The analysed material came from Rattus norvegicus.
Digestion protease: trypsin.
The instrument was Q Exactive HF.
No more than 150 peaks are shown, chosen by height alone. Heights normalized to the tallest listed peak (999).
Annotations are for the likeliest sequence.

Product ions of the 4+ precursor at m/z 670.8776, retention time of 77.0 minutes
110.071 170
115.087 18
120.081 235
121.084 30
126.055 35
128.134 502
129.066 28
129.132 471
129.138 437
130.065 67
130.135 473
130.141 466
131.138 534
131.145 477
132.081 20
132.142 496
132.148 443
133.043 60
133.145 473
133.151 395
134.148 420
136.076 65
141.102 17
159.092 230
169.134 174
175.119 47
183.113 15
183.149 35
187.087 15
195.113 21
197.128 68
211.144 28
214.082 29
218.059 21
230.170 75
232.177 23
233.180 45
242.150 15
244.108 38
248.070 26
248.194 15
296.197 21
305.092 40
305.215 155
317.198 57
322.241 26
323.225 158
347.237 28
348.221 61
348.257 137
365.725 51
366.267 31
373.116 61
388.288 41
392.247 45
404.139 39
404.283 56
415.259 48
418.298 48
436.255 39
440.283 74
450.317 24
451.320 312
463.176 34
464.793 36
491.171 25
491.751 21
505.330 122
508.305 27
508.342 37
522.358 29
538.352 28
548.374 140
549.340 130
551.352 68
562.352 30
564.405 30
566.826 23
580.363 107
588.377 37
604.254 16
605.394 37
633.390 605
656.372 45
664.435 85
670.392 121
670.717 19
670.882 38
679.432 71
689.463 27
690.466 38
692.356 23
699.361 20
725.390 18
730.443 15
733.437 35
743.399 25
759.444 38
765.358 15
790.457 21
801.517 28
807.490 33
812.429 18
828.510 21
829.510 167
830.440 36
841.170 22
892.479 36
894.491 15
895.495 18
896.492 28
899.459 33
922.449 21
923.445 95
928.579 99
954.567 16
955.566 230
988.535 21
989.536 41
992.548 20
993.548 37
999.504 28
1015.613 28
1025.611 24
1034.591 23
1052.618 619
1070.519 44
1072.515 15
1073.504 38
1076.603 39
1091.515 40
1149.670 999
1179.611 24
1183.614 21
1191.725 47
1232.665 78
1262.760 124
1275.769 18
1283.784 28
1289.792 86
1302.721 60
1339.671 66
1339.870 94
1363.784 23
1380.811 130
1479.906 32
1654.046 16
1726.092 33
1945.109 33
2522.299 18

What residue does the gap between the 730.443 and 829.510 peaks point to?
The gap amounts to 99.067; the matching residue is valine (V) at residue mass 99.068.

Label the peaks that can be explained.
y1 +K(+304.21) 451.32, y2 +H 588.38, y4 +NG 759.44, y6 +PV 955.57, y7 +P 1052.62, y8 +P 1149.67, y9 +L 1262.76, b1 +(+304.21)-S 392.25, b2 +L 505.33, b3 +Q 633.39, b4 +P 730.44, b5 +V 829.51, b6 +V 928.58, b7 +S 1015.61, b9 +C(+57.02)G 1232.67, y8-NH3++ 566.83, a3 605.39, a5 801.52, precursor++++ 670.88, int PV-CO 169.13, int LP-CO 183.15, int PP 195.11, int PV 197.13, int LP 211.14, int C(+57.02)G 218.06, int LQ 242.15, int GW 244.11, int SC(+57.02) 248.07, int PVV 296.20, int SC(+57.02)G 305.09, int C(+57.02)GW 404.14, int SC(+57.02)GW 491.17, imm(H) 110.07, imm(C(cam)) 133.04, imm(W) 159.09, cleaved tag 305.22, tag reporter 128.13, tag reporter 129.13, tag reporter 129.14, tag reporter 130.14, tag reporter 130.14, tag reporter 131.14, tag reporter 131.15, tag reporter 132.14, tag reporter 132.15, tag reporter 133.15, tag reporter 133.15, tag reporter 134.15

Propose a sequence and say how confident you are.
{"(+304.21)-SLQPVVSC(+57.02)GWLPPPVNGHK(+304.21)": 0.99}

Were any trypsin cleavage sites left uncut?
None were missed.

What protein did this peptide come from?
Sushi domain containing 2 (Susd2, A0A0G2K0Q8), residues 720 to 738 (other genes whose proteins hold it: 1).

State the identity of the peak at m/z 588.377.
m/z 588.377 is identified as y2, representing the last 2 residues (HK), charge 1+.